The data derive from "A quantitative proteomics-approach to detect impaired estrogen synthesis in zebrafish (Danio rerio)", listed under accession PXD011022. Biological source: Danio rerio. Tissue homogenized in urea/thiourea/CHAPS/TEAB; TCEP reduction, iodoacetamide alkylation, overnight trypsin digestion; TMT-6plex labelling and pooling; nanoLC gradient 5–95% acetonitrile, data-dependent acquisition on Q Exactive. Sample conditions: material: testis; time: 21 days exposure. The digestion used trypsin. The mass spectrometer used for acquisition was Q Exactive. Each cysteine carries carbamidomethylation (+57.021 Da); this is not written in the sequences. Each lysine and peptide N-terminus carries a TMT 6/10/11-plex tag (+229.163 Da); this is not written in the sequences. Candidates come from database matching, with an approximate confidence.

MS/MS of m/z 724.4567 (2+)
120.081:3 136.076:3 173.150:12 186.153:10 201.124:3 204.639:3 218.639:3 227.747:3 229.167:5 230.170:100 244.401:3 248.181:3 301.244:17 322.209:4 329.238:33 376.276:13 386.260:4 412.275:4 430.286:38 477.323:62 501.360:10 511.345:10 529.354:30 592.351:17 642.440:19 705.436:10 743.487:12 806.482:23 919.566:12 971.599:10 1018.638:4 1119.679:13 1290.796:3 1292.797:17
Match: VTVITLDTK
Posterior probability: 99%
Theoretical neutral mass: 1446.9063 Da
Precursor error: -5.2 ppm
Bond coverage: 8 of 8
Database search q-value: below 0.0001
Measured neutral mass: 1446.899 Da
Ion assignments: 376.276 [y1 +K], 477.323 [y2 +T], 592.351 [y3 +D], 705.436 [y4 +L], 806.482 [y5 +T], 919.566 [y6 +I], 1018.638 [y7 +V], 1119.679 [y8 +T], 329.238 [b1 +V], 430.286 [b2 +T], 529.354 [b3 +V], 642.440 [b4 +I], 743.487 [b5 +T], 971.599 [b7 +LD], 412.275 [b2-H2O], 511.345 [b3-H2O], 301.244 [a1], 501.360 [a3], 201.124 [internal-TV], 230.170 [intact tag]